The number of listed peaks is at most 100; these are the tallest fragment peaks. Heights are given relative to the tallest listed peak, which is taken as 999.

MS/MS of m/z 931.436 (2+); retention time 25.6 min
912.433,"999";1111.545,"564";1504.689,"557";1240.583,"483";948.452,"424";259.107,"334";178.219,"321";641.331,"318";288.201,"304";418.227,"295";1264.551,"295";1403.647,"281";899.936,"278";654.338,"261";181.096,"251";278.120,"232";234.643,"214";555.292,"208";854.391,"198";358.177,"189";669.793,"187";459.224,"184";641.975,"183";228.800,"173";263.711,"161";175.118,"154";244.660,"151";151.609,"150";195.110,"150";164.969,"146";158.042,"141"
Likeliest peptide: M(ox)PITYEGVNAEHETVR, probable
Modifications: oxidation on M1; Monoisotopic mass: 1860.8676 Da; Cleavages seen: 6 of 15; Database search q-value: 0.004; Residues the ladder does not order: M1-I3, G7-E11, H12-V15
Peak labels:
1111.55 → y10
1504.69 → y13
1240.58 → y11
641.33 → y5
1403.65 → y12
181.10 → b2-CH4SO
358.18 → b3
459.22 → b4
175.12 → y1

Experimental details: Sample origin: Flavobacterium johnsoniae UW101. The sample: strain: UW101; material: soluble fraction; extract: SDS-PAGE gel bands, trypsin digest. The peptides come from proteins digested with trypsin. The experiment used Orbitrap Fusion Lumos as its mass spectrometer.